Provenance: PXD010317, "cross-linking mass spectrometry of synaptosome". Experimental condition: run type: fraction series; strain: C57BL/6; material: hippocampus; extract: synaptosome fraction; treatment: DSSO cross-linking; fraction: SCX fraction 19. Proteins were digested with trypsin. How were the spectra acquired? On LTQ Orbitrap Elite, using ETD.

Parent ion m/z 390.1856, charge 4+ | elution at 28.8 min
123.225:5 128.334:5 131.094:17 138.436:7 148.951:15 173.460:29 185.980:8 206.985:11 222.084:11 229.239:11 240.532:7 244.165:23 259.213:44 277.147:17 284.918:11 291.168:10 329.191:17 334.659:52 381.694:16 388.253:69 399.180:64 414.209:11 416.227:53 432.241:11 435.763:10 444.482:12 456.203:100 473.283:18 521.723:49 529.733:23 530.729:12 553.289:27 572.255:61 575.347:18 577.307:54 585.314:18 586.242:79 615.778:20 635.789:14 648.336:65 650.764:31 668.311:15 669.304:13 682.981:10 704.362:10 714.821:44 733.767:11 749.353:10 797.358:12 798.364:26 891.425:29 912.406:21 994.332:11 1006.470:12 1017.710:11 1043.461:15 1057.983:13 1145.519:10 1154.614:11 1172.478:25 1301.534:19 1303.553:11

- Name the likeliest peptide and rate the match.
  1. IKEEMNEDHSTPK (99%)

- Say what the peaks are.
  131.094 z1
244.165 y2
259.213 c2
277.147 z5 2+
329.191 z3
334.659 z6 2+
381.694 c6 2+
388.253 c3
399.180 z7 2+
416.227 z4
432.241 y4
456.203 z8 2+
521.723 z9 2+
553.289 z5
572.255 c9 2+
586.242 z10 2+
615.778 c10 2+
648.336 c5
650.764 z11 2+
668.311 z6
714.821 c12 2+
797.358 z7
798.364 z7+H
891.425 c7
912.406 z8+H
1301.534 z11+H